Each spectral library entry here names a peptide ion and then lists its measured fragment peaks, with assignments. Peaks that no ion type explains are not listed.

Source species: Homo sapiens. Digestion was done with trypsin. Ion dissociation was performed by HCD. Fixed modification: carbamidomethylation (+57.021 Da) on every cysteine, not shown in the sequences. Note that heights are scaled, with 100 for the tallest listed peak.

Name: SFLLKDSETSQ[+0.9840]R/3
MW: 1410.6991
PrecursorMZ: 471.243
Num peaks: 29
120.082 17 F immonium
158.093 1 y1-NH3
175.120 13 y1
199.182 13 internal LL-CO
207.114 100 a2
227.176 3 internal LL
235.109 17 b2
242.188 5 internal LK
244.131 2 internal KD
304.162 2 y2
348.194 3 b3
357.212 2 internal LKD
391.195 9 y3
467.220 2 y8-H2O²⁺
467.715 3 y8-NH3²⁺
474.231 2 y4-H2O
476.225 11 y8²⁺
492.244 21 y4
532.768 4 y9²⁺
589.310 3 y10²⁺
603.276 2 y5-H2O
621.286 3 y5
690.308 4 y6-H2O
708.320 24 y6
805.337 5 y7-H2O
823.347 35 y7
933.427 2 y8-H2O
951.442 14 y8
1064.528 1 y9
Assignment confidence: near certain, 99%